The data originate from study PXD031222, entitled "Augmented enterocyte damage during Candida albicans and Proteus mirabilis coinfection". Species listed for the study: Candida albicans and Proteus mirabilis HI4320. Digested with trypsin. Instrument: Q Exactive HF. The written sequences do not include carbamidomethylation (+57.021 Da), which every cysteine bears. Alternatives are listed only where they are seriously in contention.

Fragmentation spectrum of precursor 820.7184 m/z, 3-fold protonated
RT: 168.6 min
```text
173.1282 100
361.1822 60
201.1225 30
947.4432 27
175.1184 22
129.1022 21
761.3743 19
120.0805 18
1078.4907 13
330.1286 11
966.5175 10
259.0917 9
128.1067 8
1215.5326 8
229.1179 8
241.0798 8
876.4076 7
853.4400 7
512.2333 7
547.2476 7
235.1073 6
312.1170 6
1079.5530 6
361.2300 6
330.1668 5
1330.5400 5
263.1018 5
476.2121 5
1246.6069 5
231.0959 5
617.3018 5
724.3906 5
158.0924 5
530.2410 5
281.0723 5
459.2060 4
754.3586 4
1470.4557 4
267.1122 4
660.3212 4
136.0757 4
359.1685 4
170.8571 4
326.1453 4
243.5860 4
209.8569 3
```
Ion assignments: y1 +R (175.12); y3 +GE (361.18); y4 +D (476.21); y5 +A (547.25); y6 +L (660.32); y7 +T (761.37); y8 +D (876.41); y9 +A (947.44); y10 +M (1078.49); y11 +H (1215.53); b2 +TV (201.12); b3 +E (330.17); b4 +E (459.21); b5 +A (530.24); y1-NH3 (158.09); b5-H2O (512.23); a2 (173.13); int. VE (229.12); int. EE-CO (231.10); int. EE-H2O (241.08); int. EE (259.09); int. EEA-H2O (312.12); int. EEA (330.13)
Call: TVEEAVKEMLDHMADTLADGER
Estimated probability: 0.99
Next best: none
Mods: none
Chemical formula: C101H166N28O39S2
Precursor mass error: +1.0 ppm
Backbone bonds with an ion: 14 of 21
Protein match: Integration host factor subunit beta (ihfB, B4ET28)
Protein positions: 21-42
Measured neutral mass: 2459.133 Da